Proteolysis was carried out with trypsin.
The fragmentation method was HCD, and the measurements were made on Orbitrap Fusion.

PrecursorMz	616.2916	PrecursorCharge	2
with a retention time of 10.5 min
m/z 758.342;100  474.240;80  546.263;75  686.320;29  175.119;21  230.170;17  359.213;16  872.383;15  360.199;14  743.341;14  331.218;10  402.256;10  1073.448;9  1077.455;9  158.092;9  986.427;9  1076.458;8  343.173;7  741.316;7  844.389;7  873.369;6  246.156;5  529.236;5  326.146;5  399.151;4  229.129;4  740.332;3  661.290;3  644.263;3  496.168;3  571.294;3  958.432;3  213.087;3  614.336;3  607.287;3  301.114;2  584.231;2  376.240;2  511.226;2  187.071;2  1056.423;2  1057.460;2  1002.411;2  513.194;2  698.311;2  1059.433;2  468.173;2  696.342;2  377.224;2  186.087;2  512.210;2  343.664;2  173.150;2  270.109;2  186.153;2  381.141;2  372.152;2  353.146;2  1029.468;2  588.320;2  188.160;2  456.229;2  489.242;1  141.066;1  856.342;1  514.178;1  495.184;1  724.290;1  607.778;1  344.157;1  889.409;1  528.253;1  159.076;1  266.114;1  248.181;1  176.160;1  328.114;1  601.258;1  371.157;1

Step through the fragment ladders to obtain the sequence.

For the precursor at m/z 616.2916 in charge state 2+, the neutral mass is 1230.569 Da.

With water plus a proton (19.018) as the starting point, the y ladder from the C-terminus reads:
y1 175.119: +156.101 = R
y2 246.156: +71.037 = A
y3 360.199: +114.043 = N
y4 489.242: +129.043 = E
y5 546.263: +57.021 = G
y6 661.290: +115.027 = D
y7 758.342: +97.052 = P
y8 873.369: +115.027 = D
Difference between MH+ and the last y ion: 358.21 = E with the terminal +229.16

The b series is read from the N-terminus and starts from a proton (1.007):
b1 359.213: +358.206 = E with the terminal +229.16
b2 474.240: +115.027 = D
b3 571.294: +97.054 = P
b4 686.320: +115.026 = D
b5 743.341: +57.021 = G
b6 872.383: +129.042 = E
b7 986.427: +114.044 = N
b8 1057.460: +71.033 = A
The last b ion falls 156.11 short of MH+ minus water, which corresponds to R

The peptide assignment is [TMT6plex]-EDPDGENAR, for which the calculated mass is 1230.568 Da.

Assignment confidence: almost certain
Ion assignments: 158.092 y1-NH3, 159.076 GE-CO internal, 175.119 y1, 186.087 NA internal, 187.071 GE internal, 213.087 DP internal, 229.129 y2-NH3, 230.170 tag ion, 246.156 y2, 270.109 PDG internal, 301.114 GEN internal, 328.114 DPD internal, 331.218 a1, 343.173 y3-NH3, 359.213 b1, 360.199 y3, 372.152 GENA internal, 399.151 PDGE internal, 456.229 b2-H2O, 474.240 b2, 489.242 y4, 513.194 PDGEN internal, 528.253 y5-H2O, 529.236 y5-NH3, 546.263 y5, 571.294 b3, 584.231 PDGENA internal, 607.287 p-H2O^2, 607.778 p-NH3^2, 644.263 y6-NH3, 661.290 y6, 686.320 b4, 740.332 y7-H2O, 741.316 y7-NH3, 743.341 b5, 758.342 y7, 844.389 a6, 856.342 y8-NH3, 872.383 b6, 873.369 y8, 958.432 a7, 986.427 b7, 1029.468 a8, 1057.460 b8